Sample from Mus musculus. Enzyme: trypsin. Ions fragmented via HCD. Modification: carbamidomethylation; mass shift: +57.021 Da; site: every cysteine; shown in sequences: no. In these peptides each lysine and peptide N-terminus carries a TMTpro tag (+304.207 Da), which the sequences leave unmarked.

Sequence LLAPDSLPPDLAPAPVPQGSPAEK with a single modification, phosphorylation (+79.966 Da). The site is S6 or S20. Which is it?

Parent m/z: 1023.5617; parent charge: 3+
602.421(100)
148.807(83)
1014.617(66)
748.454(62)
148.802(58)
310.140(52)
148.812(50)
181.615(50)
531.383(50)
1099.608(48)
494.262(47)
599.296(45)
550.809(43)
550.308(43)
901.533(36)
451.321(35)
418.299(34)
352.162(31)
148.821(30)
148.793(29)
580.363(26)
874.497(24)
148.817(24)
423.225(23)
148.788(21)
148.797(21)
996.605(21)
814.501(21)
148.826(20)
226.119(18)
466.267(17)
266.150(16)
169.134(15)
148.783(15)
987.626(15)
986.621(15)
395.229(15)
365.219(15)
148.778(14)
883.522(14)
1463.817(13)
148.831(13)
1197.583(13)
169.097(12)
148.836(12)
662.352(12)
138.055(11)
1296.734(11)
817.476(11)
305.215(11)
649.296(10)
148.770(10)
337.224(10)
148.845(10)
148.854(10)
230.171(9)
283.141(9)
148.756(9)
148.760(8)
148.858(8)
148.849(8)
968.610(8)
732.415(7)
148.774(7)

Checked against y8^2 at 599.296, b6 at 901.533 and b7 at 1014.617: S20 fits, no fit for S6. The peptide is LLAPDSLPPDLAPAPVPQGS[Phospho]PAEK; the site is S20.

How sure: high, 99%
Peak assignments: 451.321 -> y1, 580.363 -> y2, 748.454 -> y4, 1197.583 -> y8, 599.296 -> y8^2, 418.299 -> b1, 531.383 -> b2, 602.421 -> b3, 814.501 -> b5, 901.533 -> b6, 1014.617 -> b7, 817.476 -> y5-H3PO4, 874.497 -> y6-H3PO4, 1099.608 -> y8-H3PO4, 550.308 -> y8-H3PO4^2, 1463.817 -> y12-H3PO4, 732.415 -> y12-H3PO4^2, 883.522 -> b6-H2O, 996.605 -> b7-H2O, 986.621 -> a7, 169.097 -> int. AP, 226.119 -> int. PQ, 266.150 -> int. PAP, 283.141 -> int. PQG, 310.140 -> int. PPD, 365.219 -> int. PAPV, 395.229 -> int. SLPP, 423.225 -> int. LPPD, 494.262 -> int. PPDLA, 305.215 -> tag ion, 550.809 -> y8-H3PO4^2 M+1, 987.626 -> a7 M+1